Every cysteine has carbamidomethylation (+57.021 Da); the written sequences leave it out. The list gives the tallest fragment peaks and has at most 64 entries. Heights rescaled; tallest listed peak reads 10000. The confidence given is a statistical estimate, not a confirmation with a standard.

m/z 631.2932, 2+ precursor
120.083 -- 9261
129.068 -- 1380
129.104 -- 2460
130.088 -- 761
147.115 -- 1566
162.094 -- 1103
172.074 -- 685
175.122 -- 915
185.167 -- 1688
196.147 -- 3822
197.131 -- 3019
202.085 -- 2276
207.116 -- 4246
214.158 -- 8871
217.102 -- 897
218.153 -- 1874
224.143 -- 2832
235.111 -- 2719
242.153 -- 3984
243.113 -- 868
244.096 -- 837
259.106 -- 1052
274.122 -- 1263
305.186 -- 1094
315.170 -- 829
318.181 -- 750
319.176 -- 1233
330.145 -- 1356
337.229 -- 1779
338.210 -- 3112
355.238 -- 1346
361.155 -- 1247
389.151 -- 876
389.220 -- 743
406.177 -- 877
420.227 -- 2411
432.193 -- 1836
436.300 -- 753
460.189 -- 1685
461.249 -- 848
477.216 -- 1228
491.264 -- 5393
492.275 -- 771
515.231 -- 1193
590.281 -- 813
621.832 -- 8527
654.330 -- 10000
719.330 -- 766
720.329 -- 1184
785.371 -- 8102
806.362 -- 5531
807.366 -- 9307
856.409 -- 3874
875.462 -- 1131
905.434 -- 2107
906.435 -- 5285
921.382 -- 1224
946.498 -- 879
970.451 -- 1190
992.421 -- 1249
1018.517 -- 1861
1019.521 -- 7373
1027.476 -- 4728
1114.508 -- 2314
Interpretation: FSGNAMYATSGR
P(correct): 0.99
Other contenders: none
Precursor error: +12.8 ppm; Measured neutral mass: 1260.572 Da
Marked peaks:
| m/z | ion |
|---|---|
| 120.08 | immonium F |
| 175.12 | y1 |
| 207.12 | a2 |
| 217.10 | b2-H2O |
| 235.11 | b2 |
| 243.11 | int. GNA |
| 259.11 | int. SGN |
| 274.12 | b3-H2O |
| 319.18 | y3 |
| 330.15 | int. SGNA |
| 389.15 | b4-NH3 |
| 406.18 | b4 |
| 420.23 | y4 |
| 460.19 | b5-NH3 |
| 477.22 | b5 |
| 491.26 | y5 |
| 654.33 | y6 |
| 785.37 | y7 |
| 856.41 | y8 |
| 970.45 | y9 |
| 1027.48 | y10 |
| 1114.51 | y11 |
Probably mixed in: QILVSEENEAK, 2+, precursor 630.34. Ions: y1 147.12, y2 218.15, b2 242.15, b3 355.24, y5 590.28, y6 719.33, y7 806.36, y8 905.43, y9 1018.52

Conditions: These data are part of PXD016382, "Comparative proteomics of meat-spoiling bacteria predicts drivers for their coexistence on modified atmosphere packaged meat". Experimental condition: material: bacterial cells; medium: meat simulation medium; time: exponential growth phase. Digestion was done with trypsin. MS2 spectra: HCD, acquired on Q Exactive HF-X.